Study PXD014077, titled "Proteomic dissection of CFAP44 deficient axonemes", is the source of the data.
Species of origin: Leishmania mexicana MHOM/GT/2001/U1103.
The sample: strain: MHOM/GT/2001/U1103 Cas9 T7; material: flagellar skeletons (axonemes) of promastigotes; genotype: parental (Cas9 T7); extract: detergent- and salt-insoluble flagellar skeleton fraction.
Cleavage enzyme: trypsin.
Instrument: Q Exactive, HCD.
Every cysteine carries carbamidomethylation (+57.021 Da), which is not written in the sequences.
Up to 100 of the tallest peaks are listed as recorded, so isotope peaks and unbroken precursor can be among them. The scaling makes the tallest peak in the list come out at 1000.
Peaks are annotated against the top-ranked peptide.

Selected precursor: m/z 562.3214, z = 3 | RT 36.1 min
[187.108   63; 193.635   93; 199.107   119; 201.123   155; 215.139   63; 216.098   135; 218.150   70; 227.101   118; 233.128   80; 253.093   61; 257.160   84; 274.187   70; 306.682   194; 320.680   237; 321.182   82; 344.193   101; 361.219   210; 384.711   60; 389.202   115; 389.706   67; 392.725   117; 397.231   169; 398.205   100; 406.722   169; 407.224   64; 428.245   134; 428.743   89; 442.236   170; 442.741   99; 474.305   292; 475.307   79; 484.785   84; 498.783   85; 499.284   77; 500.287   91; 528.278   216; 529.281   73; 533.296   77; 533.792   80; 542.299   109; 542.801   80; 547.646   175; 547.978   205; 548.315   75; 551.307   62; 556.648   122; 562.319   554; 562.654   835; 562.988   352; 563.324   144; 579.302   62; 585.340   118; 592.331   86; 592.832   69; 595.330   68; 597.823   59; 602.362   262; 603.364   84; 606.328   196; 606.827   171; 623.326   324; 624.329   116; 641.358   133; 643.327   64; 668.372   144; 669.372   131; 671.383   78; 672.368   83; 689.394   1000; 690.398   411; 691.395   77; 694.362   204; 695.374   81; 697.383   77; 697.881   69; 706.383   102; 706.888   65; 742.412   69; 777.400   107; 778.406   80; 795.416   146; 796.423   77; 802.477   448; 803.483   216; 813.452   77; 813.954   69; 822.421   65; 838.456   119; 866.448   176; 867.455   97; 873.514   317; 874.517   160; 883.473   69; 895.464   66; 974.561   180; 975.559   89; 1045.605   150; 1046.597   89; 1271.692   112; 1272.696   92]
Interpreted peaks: 274.19 -> y2 +VR, 361.22 -> y3 +S, 474.31 -> y4 +L, 602.36 -> y5 +Q, 689.39 -> y6 +S, 802.48 -> y7 +L, 873.51 -> y8 +A, 974.56 -> y9 +T, 1045.61 -> y10 +A, 1271.69 -> y12 +PE, 320.68 -> b5²⁺, 406.72 -> b7²⁺ +AT, 883.47 -> b8 +A, 442.24 -> b8²⁺, 498.78 -> b9²⁺ +L, 542.30 -> b10²⁺ +S, 606.33 -> b11²⁺ +Q, 706.38 -> b13²⁺ +LS, 257.16 -> y2-NH3, 344.19 -> y3-NH3, 585.34 -> y5-NH3, 671.38 -> y6-H2O, 672.37 -> y6-NH3, 397.23 -> b3-NH3, 623.33 -> b5-NH3, 694.36 -> b6-NH3, 795.42 -> b7-NH3, 398.21 -> b7-NH3²⁺, 866.45 -> b8-NH3, 533.30 -> b10-H2O²⁺, 697.38 -> b13-H2O²⁺, 556.65 -> p-NH3³⁺, 562.32 -> p³⁺, 187.11 -> internal SV, 199.11 -> internal TP, 201.12 -> internal LS, 216.10 -> internal SQ, 227.10 -> internal PE, 321.18 -> b5²⁺ M+1, 407.22 -> b7²⁺ M+1, 442.74 -> b8²⁺ M+1, 475.31 -> y4 M+1, 499.28 -> b9²⁺ M+1, 542.80 -> b10²⁺ M+1, 562.65 -> p³⁺ M+1, 562.99 -> p³⁺ M+2, 563.32 -> p³⁺ M+3, 603.36 -> y5 M+1, 606.83 -> b11²⁺ M+1, 624.33 -> b5-NH3 M+1, 690.40 -> y6 M+1, 691.40 -> y6 M+2, 697.88 -> b13-H2O²⁺ M+1, 706.89 -> b13²⁺ M+1, 796.42 -> b7-NH3 M+1, 803.48 -> y7 M+1, 867.46 -> b8-NH3 M+1, 874.52 -> y8 M+1, 975.56 -> y9 M+1, 1272.70 -> y12 M+1
Putative IDs:
#1 RRTPEATALSQLSVR (confidence 99%)
Mods: none | Elemental formula: C70H125N25O23 | Precursor mass error: +2.6 ppm | Matched intensity: 74% | Cleavages seen: 10 of 14 | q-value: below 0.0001 | Order not shown by the fragments: R1-T3, P4-E5, V14-R15